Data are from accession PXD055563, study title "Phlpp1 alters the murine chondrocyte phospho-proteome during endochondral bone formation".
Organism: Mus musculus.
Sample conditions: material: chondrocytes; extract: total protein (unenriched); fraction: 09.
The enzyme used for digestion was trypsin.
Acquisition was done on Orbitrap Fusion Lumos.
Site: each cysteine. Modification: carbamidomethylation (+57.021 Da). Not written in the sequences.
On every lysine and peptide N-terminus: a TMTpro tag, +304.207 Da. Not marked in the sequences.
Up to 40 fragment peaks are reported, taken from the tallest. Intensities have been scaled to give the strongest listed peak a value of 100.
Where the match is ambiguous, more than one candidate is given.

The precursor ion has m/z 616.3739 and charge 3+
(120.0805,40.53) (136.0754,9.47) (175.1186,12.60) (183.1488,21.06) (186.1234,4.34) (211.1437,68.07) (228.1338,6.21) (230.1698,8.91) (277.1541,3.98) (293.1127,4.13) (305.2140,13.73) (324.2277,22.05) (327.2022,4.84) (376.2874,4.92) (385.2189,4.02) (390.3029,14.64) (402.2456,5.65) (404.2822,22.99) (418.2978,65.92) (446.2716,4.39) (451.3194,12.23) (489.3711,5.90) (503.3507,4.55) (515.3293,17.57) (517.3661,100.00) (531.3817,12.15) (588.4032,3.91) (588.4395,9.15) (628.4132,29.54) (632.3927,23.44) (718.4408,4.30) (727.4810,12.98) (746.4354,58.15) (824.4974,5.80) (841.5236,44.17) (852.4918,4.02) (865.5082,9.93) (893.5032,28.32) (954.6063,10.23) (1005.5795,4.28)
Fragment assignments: y1 175.1186; y3 402.2456; y4 515.3293; y5 628.4132; y6 727.4810; y7 841.5236; y8 954.6063; b1 404.2822; b2 517.3661; b3 632.3927; b4 746.4354; b5 893.5032; y3-17 385.2189; y7-17 824.4974; a1 376.2874; a2 489.3711; a4 718.4408; a5 865.5082; LN internal 228.1338; LNV internal 327.2022; imm. F 120.0805; tag ion 305.2140
Interpretation: VLDNFLNVLINIR - very high, 99%
PTMs: only the fixed ones
Formula: C79[13C]7H144N20[15N]2O22
Mass error: -0.1 ppm
Explained intensity: 63%
Backbone bonds with an ion: 11 of 12
Protein match: [Pyruvate dehydrogenase (acetyl-transferring)] kinase isozyme 3, mitochondrial (Pdk3, Q922H2)
Taxon: Mus musculus
Order not fixed by the main ion series: N11-I12